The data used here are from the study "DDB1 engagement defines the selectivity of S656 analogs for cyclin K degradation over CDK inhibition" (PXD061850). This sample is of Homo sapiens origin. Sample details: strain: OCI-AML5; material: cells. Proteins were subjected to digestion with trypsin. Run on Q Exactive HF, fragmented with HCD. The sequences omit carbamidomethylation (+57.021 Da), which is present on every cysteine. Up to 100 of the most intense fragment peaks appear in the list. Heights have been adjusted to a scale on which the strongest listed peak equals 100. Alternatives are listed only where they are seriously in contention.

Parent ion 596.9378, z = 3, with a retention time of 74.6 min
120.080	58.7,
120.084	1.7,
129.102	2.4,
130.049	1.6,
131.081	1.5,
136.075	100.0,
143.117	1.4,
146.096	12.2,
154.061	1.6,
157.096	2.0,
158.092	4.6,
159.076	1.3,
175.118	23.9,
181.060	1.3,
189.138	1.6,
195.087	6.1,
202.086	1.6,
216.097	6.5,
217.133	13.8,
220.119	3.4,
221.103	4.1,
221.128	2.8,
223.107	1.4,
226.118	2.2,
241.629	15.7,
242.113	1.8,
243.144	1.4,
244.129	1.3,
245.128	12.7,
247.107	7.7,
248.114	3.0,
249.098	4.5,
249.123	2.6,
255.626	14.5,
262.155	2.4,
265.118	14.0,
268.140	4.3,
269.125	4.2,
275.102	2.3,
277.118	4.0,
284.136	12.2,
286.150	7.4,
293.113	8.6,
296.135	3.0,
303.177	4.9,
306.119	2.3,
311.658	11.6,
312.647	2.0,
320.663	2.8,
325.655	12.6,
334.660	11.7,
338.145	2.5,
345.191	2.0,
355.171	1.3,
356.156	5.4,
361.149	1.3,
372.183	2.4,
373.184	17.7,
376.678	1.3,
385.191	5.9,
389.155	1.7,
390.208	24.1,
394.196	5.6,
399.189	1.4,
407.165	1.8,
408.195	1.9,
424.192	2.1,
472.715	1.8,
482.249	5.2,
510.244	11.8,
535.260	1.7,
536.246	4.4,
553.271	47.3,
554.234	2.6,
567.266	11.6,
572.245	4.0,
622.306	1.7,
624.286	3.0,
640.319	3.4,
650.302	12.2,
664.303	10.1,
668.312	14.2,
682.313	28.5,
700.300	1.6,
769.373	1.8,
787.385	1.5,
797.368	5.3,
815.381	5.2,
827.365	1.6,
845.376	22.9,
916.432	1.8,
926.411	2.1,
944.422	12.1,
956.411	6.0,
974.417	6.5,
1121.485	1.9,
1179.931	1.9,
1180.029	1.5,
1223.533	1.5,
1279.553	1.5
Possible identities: {"(+26)-FAQHGTFEYEYSQR": 0.85, "other": 0.15}
Modified residues: an acetaldehyde adduct on the N-terminus
Calculated mass: 1787.7903 Da
Precursor error: +0.7 ppm
Intensity explained: 82%
Bonds covered: 12 of 13
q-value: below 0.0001
Protein match: Splicing factor, proline- and glutamine-rich (SFPQ, P23246)
Protein positions: 480-493
Marked peaks: 120.080 -> imm(F), 131.081 -> internal GT-CO, 136.075 -> imm(Y), 146.096 -> a1, 158.092 -> y1-NH3, 159.076 -> internal GT, 175.118 -> y1, 195.087 -> internal HG, 216.097 -> internal SQ, 217.133 -> a2, 221.128 -> internal TF-CO, 245.128 -> b2, 249.123 -> internal TF, 255.626 -> b4^2+, 265.118 -> internal EY-CO, 275.102 -> internal EY-H2O, 277.118 -> internal FE, 284.136 -> b5^2+, 286.150 -> y2-NH3, 293.113 -> internal EY, 296.135 -> internal HGT, 303.177 -> y2, 325.655 -> b6-H2O^2+, 334.660 -> b6^2+, 345.191 -> a3, 355.171 -> b3-H2O, 356.156 -> b3-NH3, 373.184 -> b3, 390.208 -> y3, 399.189 -> b7-H2O^2+, 408.195 -> b7^2+, 424.192 -> internal QHGT, 472.715 -> b8^2+, 482.249 -> a4, 510.244 -> b4, 535.260 -> y4-H2O, 536.246 -> y4-NH3, 553.271 -> y4, 567.266 -> b5, 640.319 -> a6, 650.302 -> b6-H2O, 664.303 -> y5-H2O, 668.312 -> b6, 682.313 -> y5, 700.300 -> b11^2+, 787.385 -> a7, 797.368 -> b7-H2O, 815.381 -> b7, 827.365 -> y6-H2O, 845.376 -> y6, 916.432 -> a8, 926.411 -> b8-H2O, 944.422 -> b8, 956.411 -> y7-H2O, 974.417 -> y7, 1121.485 -> y8, 1279.553 -> y10